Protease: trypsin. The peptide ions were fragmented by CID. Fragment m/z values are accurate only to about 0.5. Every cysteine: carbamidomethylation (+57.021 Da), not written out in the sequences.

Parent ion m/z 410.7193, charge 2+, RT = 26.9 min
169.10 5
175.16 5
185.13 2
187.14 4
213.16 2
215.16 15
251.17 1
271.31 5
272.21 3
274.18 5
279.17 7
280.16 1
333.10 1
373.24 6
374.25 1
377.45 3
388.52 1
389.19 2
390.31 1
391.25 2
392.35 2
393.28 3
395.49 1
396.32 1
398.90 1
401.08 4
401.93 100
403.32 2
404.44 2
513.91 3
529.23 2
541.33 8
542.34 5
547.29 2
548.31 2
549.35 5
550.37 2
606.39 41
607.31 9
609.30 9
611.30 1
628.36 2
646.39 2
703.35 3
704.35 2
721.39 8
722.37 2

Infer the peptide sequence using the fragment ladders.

With a charge of 2+, the precursor at m/z 410.7193 amounts to 819.424 Da as a neutral molecule.

Reading the y ions from the C-terminus, with water plus a proton (19.018) as the start:
y1 175.16: +156.14 = R
y2 274.18: +99.02 = V
y4 549.35: +275.17 = a gap consistent with C(+57.02) + D, or F + K/Q, or K/Q + M(+15.99)
y5 606.39: +57.04 = G
y6 721.39: +115.00 = D
From the final y ion to the whole peptide (MH+): 99.04 = V

Reading from the N-terminal end, the b series starts at a proton (1.007):
b2 215.16: +214.15 = a gap consistent with D + V, or L/I + T
b(n) 547.29: +332.13 = an unread stretch
b(n) 646.39: +99.10 = V
From the end of the b ladder to the whole peptide (MH+, less water): 156.03 = R

Sequence with mass gaps: VDG[275.17 Da]VR.

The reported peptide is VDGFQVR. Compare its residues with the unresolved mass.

275.17 Da is FQ, whose residues add up to 275.127.
Total: 819.424 Da calculated, 819.424 Da from the precursor.

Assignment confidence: 99%
Fragment annotation: parent-H2O++ = 401.93, y5 = 606.39, b2 = 215.16, y5 13C = 607.31, y6 = 721.39, y2 = 274.18, y4 = 549.35, y1 = 175.16, a2 = 187.14, y6-H2O = 703.35, b5 = 547.29, y6 13C = 722.37, a4 = 391.25, b6 = 646.39, y4 13C = 550.37